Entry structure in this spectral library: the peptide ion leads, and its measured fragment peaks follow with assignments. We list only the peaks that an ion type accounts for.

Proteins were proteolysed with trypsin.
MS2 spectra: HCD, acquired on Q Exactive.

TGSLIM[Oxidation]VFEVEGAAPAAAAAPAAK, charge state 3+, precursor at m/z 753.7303
120.0810 / 30.2% [imm. F]; 129.1022 / 22.7% [y1-H2O]; 200.1028 / 39.5% [int GAA]; 218.1496 / 11.5% [y2]; 240.1341 / 44.3% [int AAP]
311.1710 / 17.3% [int AAPA]; 382.2052 / 20.8% [int PAAAA]; 386.2400 / 78.1% [y4]; 419.7418 / 63.8% [y10++]; 453.2429 / 26.1% [int PAAAAA]
457.2785 / 19.4% [y5]; 472.2735 / 9.5% [b5]; 528.3151 / 24.4% [y6]; 599.3569 / 19.8% [y7]; 619.3135 / 12.1% [b6]
670.3875 / 47.1% [y8]; 718.3763 / 16.9% [b7]; 741.4251 / 26.4% [y9]; 838.4810 / 100.0% [y10]; 994.4877 / 24.8% [b9]
1075.5447 / 10.2% [b10-H2O]; 1093.5533 / 13.0% [b10]
Probability: 99%